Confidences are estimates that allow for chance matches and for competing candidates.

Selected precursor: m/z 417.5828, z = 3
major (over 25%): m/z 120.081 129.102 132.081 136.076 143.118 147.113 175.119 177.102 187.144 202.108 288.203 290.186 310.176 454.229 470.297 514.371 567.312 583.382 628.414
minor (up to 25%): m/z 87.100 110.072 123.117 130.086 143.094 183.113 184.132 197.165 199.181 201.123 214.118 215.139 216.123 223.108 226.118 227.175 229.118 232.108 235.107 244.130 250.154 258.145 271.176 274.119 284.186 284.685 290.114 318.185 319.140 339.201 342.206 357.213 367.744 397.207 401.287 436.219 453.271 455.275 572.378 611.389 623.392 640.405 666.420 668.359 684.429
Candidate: KN[Deamidated]ILLTIGSYK [0.99]
Modified residues: deamidation on N2 | Molecular formula: C58H99N13O17 | Calculated mass: 1249.7282 Da | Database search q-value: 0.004 | Protein: Multifunctional protein CAD (CAD, P27708) | Location: 1313-1323 | Protein's organism: Homo sapiens | Observed mass: 1249.727 Da | Residues the ladder does not order: K1-N2
Fragment assignments: 129.102 (y1-H2O), 130.086 (y1-NH3), 136.076 (immonium Y), 147.113 (y1), 226.118 (b2-H2O), 244.130 (b2), 258.145 (int. IGS), 310.176 (y2), 339.201 (b3-H2O), 357.213 (b3), 397.207 (y3), 436.219 (y4-H2O), 453.271 (b4-NH3), 454.229 (y4), 470.297 (b4), 567.312 (y5), 583.382 (b5), 666.420 (b6-H2O), 668.359 (y6), 684.429 (b6)

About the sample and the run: The analysed material came from Homo sapiens. Anti-Flag or IgG agarose pull-down from HSV-1-infected HEK293T expressing Flag-CAD; on-bead DTT/IAA reduction-alkylation, trypsin digestion, C18 desalting; C18 PepMap nanoLC, Q Exactive positive mode, top-14 DDA; Proteome Discoverer SEQUEST with Minora label-free quantification. The sample: strain: HEK293T; material: cell lysate; genotype: overexpression of Flag-tagged CAD; treatment: HSV-1 infection. Proteins were digested with trypsin. Run on Q Exactive, fragmented with HCD.